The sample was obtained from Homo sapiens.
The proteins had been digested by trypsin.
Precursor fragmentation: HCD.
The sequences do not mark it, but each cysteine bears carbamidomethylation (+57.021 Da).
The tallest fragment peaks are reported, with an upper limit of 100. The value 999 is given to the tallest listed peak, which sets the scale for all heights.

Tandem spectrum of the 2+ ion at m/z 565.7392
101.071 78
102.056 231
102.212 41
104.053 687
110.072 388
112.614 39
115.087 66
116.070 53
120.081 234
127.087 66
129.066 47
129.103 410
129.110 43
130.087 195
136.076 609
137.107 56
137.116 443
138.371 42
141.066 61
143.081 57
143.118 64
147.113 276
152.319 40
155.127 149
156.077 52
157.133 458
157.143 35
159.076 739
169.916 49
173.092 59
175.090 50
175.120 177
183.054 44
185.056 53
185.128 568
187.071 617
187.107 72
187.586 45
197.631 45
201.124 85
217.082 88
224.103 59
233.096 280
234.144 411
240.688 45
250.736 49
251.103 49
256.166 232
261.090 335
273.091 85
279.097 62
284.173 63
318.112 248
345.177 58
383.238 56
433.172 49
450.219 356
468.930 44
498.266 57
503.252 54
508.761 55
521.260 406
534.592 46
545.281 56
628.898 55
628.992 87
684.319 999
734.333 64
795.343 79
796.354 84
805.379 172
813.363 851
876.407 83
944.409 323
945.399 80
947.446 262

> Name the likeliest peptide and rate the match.
DAMQ[Deamidated]YASESK [very strong]

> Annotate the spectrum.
[(147.113, "y1"), (234.144, "y2"), (450.219, "y4"), (521.260, "y5"), (684.319, "y6"), (813.363, "y7"), (944.409, "y8"), (187.071, "b2"), (318.112, "b3"), (129.103, "y1-H2O"), (130.087, "y1-NH3"), (345.177, "y3-H2O"), (159.076, "a2"), (217.082, "internal SE"), (233.096, "internal MQ[Deamidated]-CO"), (261.090, "internal MQ[Deamidated]"), (102.056, "E immonium"), (104.053, "M immonium"), (136.076, "Y immonium")]

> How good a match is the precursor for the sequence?
Compared with the calculated m/z (565.7372), the error amounts to +3.6 ppm.

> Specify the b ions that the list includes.
b2 and b3.

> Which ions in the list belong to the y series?
y1, y2, y4, y5, y6, y7 and y8.

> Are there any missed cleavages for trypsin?
It has none.